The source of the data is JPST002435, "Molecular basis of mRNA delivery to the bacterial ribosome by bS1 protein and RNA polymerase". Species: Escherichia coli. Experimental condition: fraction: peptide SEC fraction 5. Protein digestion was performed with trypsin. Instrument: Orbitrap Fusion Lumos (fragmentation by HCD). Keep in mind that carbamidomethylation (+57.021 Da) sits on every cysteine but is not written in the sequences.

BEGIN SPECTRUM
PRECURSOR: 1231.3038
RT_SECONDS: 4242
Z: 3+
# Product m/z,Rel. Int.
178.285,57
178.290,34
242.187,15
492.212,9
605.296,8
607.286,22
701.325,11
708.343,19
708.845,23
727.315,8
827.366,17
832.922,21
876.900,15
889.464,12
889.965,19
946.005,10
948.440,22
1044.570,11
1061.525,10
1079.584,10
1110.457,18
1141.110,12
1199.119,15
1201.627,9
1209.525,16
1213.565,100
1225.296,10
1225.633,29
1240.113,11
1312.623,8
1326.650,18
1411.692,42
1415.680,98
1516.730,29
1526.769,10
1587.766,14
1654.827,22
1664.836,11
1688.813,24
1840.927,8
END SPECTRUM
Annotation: 948.44: y8, 1061.53: y9 +L, 1415.68: y12 +PEQ, 708.34: y12(2+), 1516.73: y13 +T, 1587.77: y14 +A, 1688.81: y15 +T, 1141.11: y21(2+), 492.21: b4, 605.30: b5 +I, 1312.62: b11, 1411.69: b12 +V, 1664.84: b15 +PGV, 832.92: b15(2+), 889.46: b16(2+) +L, 946.01: b17(2+) +L, 1079.58: b20-18(2+), 1225.30: p-18(3+), 1225.63: p-17(3+), 708.85: y12(2+)+i, 889.97: b16(2+)+i
Proposed sequence: EYQAIEQLAEHVPGVLLLTATPEQLGME(me)SHFAR - long shot, 35%
Precursor neutral mass: 3690.890 Da